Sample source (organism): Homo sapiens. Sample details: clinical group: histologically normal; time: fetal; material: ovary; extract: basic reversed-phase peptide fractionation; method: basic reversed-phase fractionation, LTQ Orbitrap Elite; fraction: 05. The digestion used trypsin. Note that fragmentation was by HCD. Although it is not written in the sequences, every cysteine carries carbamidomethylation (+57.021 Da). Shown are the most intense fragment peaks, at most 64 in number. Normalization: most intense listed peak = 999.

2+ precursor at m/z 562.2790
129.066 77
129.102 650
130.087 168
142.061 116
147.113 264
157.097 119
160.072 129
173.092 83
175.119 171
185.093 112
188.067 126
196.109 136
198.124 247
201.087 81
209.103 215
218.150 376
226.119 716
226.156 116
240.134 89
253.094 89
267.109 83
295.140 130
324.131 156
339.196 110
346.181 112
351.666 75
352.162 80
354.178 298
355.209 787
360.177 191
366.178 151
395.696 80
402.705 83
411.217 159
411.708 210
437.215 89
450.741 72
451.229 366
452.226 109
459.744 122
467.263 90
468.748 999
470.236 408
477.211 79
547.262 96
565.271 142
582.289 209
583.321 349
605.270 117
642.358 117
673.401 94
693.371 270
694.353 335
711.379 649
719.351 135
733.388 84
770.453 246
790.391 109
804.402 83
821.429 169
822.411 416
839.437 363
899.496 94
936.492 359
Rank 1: [Carbamyl]-GSPQQIDHAK, 0.99
Modified residues: carbamylation on the N-terminus; Error: +1.5 ppm; Explained intensity: 75%; From protein: Far upstream element-binding protein 2 (KHSRP, Q92945); Residues: 479-488; Measured neutral mass: 1122.543 Da; Order not fixed by the main ion series: G1-S2
Annotated peaks: 129.102 y1-18, 130.087 y1-17, 147.113 y1, 157.097 int. SP-28, 160.072 a2, 185.093 int. SP, 188.067 b2, 198.124 int. PQ-28, 209.103 int. HA, 218.150 y2, 226.119 int. PQ, 253.094 int. DH, 267.109 b3-18, 324.131 int. DHA, 354.178 int. PQQ, 355.209 y3, 366.178 int. IDH, 411.217 y7-18^2+, 411.708 y7-17^2+, 437.215 int. IDHA, 452.226 y4-18, 459.744 y8-18^2+, 467.263 int. PQQI, 468.748 y8^2+, 470.236 y4, 582.289 int. PQQID, 583.321 y5, 693.371 y6-18, 694.353 y6-17, 711.379 y6, 719.351 int. PQQIDH, 821.429 y7-18, 822.411 y7-17, 839.437 y7, 936.492 y8